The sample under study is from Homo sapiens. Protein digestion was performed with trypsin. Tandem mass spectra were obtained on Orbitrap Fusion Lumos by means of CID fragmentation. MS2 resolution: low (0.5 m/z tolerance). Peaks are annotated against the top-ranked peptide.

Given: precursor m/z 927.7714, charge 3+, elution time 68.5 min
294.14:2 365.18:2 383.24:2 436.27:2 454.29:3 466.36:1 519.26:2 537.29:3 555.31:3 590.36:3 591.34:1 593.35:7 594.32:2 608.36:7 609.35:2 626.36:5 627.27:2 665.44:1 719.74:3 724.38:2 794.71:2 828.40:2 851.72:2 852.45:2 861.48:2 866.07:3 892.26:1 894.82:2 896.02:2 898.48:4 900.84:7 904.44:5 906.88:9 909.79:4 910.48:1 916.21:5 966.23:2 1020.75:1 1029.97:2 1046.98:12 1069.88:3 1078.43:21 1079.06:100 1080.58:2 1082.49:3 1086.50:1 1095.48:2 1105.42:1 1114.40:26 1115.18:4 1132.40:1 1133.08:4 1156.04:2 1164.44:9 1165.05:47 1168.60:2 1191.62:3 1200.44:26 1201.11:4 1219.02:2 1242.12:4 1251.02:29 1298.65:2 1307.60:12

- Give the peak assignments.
  1251.02: y22(2+); 1114.40: y19(2+); 1200.44: y21(2+); 1078.43: y18(2+); 1307.60: y23(2+); 1164.44: y20(2+) or y10-18; 608.36: b7-18; 593.35: y5; 626.36: b7; 537.29: b6-18; 555.31: b6; 454.29: b5; 609.35: b7-18+i; 594.32: y5+i; 365.18: b4-18; 383.24: b4; 724.38: y6; 436.27: b5-18; 627.27: b7+i

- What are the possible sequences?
  APLTATAPQLDDEEM[+15.9949]YSAHMPAHLR
Estimated probability: 98%

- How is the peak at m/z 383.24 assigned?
  The ion b4 accounts for m/z 383.24: the first 4 residues (APLT), charge 1+.

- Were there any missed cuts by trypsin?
  None.